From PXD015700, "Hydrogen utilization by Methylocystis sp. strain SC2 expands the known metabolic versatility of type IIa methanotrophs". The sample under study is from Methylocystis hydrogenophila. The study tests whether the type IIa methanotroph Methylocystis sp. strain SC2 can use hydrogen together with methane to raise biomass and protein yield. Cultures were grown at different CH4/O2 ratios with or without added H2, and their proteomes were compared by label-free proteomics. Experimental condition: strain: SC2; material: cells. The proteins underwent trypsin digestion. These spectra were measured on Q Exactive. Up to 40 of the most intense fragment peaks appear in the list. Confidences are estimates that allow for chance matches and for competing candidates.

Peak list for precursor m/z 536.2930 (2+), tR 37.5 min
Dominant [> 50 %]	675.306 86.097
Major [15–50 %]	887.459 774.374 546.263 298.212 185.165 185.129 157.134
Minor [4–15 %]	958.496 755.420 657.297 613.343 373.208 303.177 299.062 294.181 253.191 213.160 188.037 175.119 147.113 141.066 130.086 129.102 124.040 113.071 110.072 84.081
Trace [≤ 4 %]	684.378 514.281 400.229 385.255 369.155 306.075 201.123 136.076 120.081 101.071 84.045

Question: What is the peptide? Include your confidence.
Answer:
1. LALVENEQR (very strong, 99%)

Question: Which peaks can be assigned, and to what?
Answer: y1 +R at 175.12 | y2 +Q at 303.18 | y4 +NE at 546.26 | y5 +E at 675.31 | y6 +V at 774.37 | y7 +L at 887.46 | y8 +A at 958.50 | b2 +LA at 185.13 | b3 +L at 298.21 | y5-H2O at 657.30 | a2 at 157.13 | internal LV-CO at 185.17 | internal LV at 213.16 | Imm-E-H2O at 84.05 | Imm-L/I at 86.10 | Imm-Q at 101.07
Probably mixed in: EWAAVNPQR (2+), giving y3 at 400.23 | y5 at 613.34 | y6 at 684.38 | y7 at 755.42